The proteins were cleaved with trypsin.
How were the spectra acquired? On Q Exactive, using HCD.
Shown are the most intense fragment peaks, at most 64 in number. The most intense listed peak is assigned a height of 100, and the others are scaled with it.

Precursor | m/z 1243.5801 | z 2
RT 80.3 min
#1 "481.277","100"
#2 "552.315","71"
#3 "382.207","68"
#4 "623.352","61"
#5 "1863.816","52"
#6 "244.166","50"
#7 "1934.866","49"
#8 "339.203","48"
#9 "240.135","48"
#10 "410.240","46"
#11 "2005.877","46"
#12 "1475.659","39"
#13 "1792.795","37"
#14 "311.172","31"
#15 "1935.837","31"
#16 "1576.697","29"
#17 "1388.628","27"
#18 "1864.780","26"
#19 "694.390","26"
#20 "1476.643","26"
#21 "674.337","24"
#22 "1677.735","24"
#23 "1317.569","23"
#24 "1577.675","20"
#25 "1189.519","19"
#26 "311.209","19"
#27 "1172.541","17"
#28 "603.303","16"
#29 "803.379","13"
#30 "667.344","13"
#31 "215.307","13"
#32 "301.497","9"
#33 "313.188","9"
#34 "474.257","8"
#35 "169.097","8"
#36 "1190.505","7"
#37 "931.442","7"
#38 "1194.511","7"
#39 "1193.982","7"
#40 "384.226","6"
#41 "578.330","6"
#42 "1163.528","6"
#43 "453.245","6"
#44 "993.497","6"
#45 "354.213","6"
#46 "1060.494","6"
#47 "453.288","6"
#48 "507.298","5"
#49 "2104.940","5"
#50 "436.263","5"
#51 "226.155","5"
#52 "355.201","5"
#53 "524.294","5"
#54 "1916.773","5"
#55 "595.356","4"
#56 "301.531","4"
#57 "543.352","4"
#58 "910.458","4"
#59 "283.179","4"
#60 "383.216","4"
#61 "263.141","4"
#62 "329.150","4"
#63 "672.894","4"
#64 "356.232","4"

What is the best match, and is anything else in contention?
AAPAAVAAADTTSAQEEQEAETEPK (0.99)

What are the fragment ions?
169.097 is AP internal, 226.155 is y2-H2O, 240.135 is b3, 244.166 is y2, 283.179 is a4, 311.172 is b4, 313.188 is AAVA internal, 339.203 is PAAV internal, 354.213 is a5, 355.201 is y3-H2O, 382.207 is b5, 410.240 is PAAVA internal, 474.257 is y4, 481.277 is b6, 552.315 is b7, 595.356 is a8, 603.303 is y5, 623.352 is b8, 674.337 is y6, 694.390 is b9, 803.379 is y7, 910.458 is b11, 931.442 is y8, 993.497 is b12-H2O, 1060.494 is y9, 1163.528 is y23-H2O++, 1172.541 is y23++, 1189.519 is y10, 1317.569 is y11, 1388.628 is y12, 1475.659 is y13, 1576.697 is y14, 1677.735 is y15, 1792.795 is y16, 1863.816 is y17, 1934.866 is y18, 2005.877 is y19, 2104.940 is y20

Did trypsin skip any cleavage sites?
Missed sites: 0.